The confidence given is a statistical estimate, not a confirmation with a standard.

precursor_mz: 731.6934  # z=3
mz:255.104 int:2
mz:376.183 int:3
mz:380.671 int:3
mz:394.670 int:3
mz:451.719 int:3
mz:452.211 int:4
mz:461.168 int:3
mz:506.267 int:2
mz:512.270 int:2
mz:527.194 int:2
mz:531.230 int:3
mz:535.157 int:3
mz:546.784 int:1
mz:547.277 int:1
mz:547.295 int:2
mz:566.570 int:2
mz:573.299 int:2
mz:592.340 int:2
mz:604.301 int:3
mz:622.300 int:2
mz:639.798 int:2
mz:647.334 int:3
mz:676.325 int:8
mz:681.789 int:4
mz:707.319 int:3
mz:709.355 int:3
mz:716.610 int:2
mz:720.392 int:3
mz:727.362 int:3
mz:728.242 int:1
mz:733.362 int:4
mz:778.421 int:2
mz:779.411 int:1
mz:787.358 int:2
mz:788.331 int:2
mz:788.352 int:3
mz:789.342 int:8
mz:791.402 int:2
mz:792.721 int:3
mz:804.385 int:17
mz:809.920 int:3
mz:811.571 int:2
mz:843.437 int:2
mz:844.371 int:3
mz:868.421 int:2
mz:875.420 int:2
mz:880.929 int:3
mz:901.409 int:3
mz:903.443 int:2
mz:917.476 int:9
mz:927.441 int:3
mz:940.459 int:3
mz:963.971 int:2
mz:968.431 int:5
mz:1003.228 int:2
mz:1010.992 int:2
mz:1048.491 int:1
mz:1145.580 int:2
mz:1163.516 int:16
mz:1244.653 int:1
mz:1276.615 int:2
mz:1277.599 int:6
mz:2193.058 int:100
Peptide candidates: {"MQRDEQIFDLIQEEKDR": "99%"}
Modifications: none; Calculated mass: 2192.0532 Da; Mass error: +2.4 ppm; Share of listed intensity explained: 58%; Cleavages seen: 9 of 16; Source protein: Serine hydroxymethyltransferase (glyA, A5FEF4); Residues: 1-17; Taxon: Flavobacterium johnsoniae; Observed mass: 2192.058 Da; Order not shown by the fragments: M1-D4, E5-Q6, E14-R17
Peak labels:
mz:255.104 int:2 ?
mz:376.183 int:3 ?
mz:380.671 int:3 ?
mz:394.670 int:3 b_6++
mz:451.719 int:3 ?
mz:452.211 int:4 ?
mz:461.168 int:3 ?
mz:506.267 int:2 ?
mz:512.270 int:2 ?
mz:527.194 int:2 ?
mz:531.230 int:3 b_4
mz:535.157 int:3 ?
mz:546.784 int:1 ?
mz:547.277 int:1 y_4
mz:547.295 int:2 ?
mz:566.570 int:2 ?
mz:573.299 int:2 y_9++
mz:592.340 int:2 ?
mz:604.301 int:3 ?
mz:622.300 int:2 ?
mz:639.798 int:2 ?
mz:647.334 int:3 ?
mz:676.325 int:8 y_5
mz:681.789 int:4 ?
mz:707.319 int:3 ?
mz:709.355 int:3 ?
mz:716.610 int:2 ?
mz:720.392 int:3 ?
mz:727.362 int:3 ?
mz:728.242 int:1 ?
mz:733.362 int:4 ?
mz:778.421 int:2 ?
mz:779.411 int:1 ?
mz:787.358 int:2 y_6-NH3
mz:788.331 int:2 b_6
mz:788.352 int:3 ?
mz:789.342 int:8 ?
mz:791.402 int:2 ?
mz:792.721 int:3 ?
mz:804.385 int:17 y_6
mz:809.920 int:3 ?
mz:811.571 int:2 ?
mz:843.437 int:2 ?
mz:844.371 int:3 ?
mz:868.421 int:2 ?
mz:875.420 int:2 ?
mz:880.929 int:3 y_14-NH3++
mz:901.409 int:3 b_7
mz:903.443 int:2 ?
mz:917.476 int:9 y_7
mz:927.441 int:3 ?
mz:940.459 int:3 ?
mz:963.971 int:2 ?
mz:968.431 int:5 ?
mz:1003.228 int:2 ?
mz:1010.992 int:2 ?
mz:1048.491 int:1 b_8
mz:1145.580 int:2 y_9
mz:1163.516 int:16 b_9
mz:1244.653 int:1 ?
mz:1276.615 int:2 b_10
mz:1277.599 int:6 ?
mz:2193.058 int:100 precursor

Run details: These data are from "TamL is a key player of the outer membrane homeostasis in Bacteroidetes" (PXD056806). The sample was obtained from Flavobacterium johnsoniae. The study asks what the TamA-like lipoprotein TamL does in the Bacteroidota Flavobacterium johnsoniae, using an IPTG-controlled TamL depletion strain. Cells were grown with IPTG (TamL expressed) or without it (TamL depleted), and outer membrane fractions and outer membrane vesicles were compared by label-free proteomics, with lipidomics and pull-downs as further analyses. Conditions of this sample: medium: CYE medium. Cleavage enzyme: trypsin. Measurements were performed with timsTOF Pro as the instrument.